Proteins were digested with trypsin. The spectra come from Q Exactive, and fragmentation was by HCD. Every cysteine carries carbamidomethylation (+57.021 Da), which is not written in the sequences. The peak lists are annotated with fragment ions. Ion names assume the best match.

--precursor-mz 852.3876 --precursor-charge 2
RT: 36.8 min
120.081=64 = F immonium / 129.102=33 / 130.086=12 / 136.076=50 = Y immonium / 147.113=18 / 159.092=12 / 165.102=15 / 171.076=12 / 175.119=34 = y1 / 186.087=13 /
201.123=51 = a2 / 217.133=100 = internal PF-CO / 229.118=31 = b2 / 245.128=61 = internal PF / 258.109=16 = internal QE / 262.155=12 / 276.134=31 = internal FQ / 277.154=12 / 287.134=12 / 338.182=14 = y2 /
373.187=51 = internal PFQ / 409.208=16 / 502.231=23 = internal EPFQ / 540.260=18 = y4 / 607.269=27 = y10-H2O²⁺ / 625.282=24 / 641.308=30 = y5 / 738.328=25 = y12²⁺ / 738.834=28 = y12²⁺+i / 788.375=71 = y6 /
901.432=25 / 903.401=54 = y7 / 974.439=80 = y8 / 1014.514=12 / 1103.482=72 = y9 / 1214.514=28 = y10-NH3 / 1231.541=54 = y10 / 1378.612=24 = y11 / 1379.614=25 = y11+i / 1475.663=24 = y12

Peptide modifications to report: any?
No.

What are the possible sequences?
{"VEPFQEADFTAMYR": "probable"}

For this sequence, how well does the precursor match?
The computed m/z is 852.3903; the error is therefore -3.2 ppm.

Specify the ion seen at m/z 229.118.
At m/z 229.118: b2, corresponding to the first 2 residues (VE), charge 1+.

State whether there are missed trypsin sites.
None.

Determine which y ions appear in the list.
y1, y2, y4, y5, y6, y7, y8, y9, y10, y11 and y12.